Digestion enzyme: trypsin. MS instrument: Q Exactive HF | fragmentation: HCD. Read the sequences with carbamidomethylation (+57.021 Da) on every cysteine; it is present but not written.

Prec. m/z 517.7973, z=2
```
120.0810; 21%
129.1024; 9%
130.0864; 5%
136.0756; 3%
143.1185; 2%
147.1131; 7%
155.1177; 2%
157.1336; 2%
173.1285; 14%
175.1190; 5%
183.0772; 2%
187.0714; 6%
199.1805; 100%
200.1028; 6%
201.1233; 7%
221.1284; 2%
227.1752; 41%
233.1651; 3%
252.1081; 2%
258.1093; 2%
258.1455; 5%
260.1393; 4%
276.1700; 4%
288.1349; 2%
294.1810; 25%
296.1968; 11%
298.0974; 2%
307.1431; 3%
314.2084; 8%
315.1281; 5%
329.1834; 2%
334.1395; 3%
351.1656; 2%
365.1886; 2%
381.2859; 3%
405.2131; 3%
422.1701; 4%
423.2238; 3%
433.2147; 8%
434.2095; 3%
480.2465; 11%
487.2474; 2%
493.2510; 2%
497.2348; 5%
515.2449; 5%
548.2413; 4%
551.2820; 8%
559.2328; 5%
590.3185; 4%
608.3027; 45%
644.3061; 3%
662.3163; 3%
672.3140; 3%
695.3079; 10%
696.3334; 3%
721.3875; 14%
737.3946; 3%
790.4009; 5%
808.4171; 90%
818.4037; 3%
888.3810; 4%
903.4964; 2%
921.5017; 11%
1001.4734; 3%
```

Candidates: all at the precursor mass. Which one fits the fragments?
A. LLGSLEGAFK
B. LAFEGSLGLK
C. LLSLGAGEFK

Which one? C, LLSLGAGEFK.

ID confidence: 99%
Interpreted peaks: immonium F 120.0810 | y_1-H2O 129.1024 | y_1-NH3 130.0864 | y_1 147.1131 | int(LS-CO) 173.1285 | int(GE) 187.0714 | a_2 199.1805 | int(LS) 201.1233 | b_2 227.1752 | int(AGE) 258.1093 | int(SLG) 258.1455 | y_2-H2O 276.1700 | y_2 294.1810 | b_3-H2O 296.1968 | b_3 314.2084 | int(GAGE) 315.1281 | int(SLGA) 329.1834 | int(GEF) 334.1395 | y_3-H2O 405.2131 | y_3 423.2238 | y_4 480.2465 | y_5 551.2820 | y_6 608.3027 | y_7 721.3875 | y_8 808.4171 | y_9-H2O 903.4964 | y_9 921.5017